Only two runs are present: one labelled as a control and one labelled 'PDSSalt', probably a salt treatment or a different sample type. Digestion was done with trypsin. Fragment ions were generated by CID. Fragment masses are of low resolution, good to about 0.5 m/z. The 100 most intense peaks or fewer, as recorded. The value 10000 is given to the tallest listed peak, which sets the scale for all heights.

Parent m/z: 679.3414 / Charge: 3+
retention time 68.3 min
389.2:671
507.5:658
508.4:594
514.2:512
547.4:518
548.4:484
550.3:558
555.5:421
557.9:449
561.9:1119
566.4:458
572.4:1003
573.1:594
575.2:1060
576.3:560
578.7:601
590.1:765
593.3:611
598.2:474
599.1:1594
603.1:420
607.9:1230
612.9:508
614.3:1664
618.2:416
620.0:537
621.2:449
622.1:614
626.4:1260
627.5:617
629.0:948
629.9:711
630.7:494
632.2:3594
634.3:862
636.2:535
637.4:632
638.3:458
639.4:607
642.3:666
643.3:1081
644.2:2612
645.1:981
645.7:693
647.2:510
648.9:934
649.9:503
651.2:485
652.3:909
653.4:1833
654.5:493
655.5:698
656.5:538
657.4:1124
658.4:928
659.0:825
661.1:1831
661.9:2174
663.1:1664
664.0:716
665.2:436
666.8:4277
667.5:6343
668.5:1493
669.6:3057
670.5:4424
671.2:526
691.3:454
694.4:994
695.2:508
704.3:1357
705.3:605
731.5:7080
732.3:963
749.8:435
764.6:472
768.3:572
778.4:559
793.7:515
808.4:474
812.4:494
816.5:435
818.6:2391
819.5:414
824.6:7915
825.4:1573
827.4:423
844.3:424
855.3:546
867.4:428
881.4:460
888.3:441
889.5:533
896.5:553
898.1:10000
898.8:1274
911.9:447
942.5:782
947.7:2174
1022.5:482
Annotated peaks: 812.4 y(6), 1022.5 y(8) +PL, 666.8 y(11)++ +PGR, 731.5 y(12)++ +E, 824.6 y(13)++ +W, 898.1 y(14)++ +F, 947.7 y(15)++ +V, 632.2 y(15)+++, 389.2 b(4), 575.2 b(5) +W, 704.3 b(6) +E, 694.4 y(5)-NH3, 695.2 y(5)-NH3 iso1, 705.3 b(6) iso1
Proposed peptide: AAVFWEPGRPLTMEEFR (confidence 99%)
Mods: none
Chemical formula: C94H138N24O25S
Mass error: +1.9 ppm
Backbone bonds with an ion: 7 of 16
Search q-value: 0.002
Precursor neutral mass: 2035.002 Da
Stretches of unproven order: P7-R9, P10-L11, T12-R17